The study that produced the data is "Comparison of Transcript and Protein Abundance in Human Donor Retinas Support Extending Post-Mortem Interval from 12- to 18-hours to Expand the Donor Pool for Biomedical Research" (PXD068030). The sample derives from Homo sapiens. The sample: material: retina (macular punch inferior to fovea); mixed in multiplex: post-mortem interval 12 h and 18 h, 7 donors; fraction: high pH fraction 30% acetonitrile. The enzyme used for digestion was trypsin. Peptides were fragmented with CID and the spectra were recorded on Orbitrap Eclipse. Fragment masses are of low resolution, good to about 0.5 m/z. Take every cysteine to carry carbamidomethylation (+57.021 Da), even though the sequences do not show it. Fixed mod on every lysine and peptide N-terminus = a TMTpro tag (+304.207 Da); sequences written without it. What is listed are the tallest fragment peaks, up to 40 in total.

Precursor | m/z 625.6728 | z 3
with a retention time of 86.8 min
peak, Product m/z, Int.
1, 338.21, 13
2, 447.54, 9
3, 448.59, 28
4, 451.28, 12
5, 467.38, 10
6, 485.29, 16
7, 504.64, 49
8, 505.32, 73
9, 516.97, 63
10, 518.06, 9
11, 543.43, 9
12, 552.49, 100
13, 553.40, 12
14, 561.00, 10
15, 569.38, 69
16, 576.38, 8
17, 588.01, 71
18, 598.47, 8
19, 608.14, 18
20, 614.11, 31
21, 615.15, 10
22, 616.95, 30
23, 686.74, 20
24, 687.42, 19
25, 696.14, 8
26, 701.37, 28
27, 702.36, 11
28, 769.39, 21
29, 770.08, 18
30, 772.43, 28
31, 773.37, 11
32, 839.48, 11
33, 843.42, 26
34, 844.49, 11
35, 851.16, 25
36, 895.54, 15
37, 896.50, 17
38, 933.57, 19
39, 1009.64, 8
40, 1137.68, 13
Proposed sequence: IVIGMDVAASEFYR [confident, 99%]
Mods: only the fixed ones
Molecular formula: C79[13C]7H136N18[15N]2O24S
Matched intensity: 48%
Bonds covered: 7 of 13
From protein: Gamma-enolase (ENO2, P09104)
Taxon: Homo sapiens
Order not fixed by the main ion series: I1-D6, S10-E11
Interpreted peaks:
y2	338.21
y3	485.29
y5	701.37
y6	772.43
y7	843.42
b6	933.57
b7++	516.97
b8++	552.49
b9++	588.01
b11++	696.14
b12++	769.39
b13++	851.16
b8-H2O++	543.43
y5 13C	702.36
y6 13C	773.37
y7 13C	844.49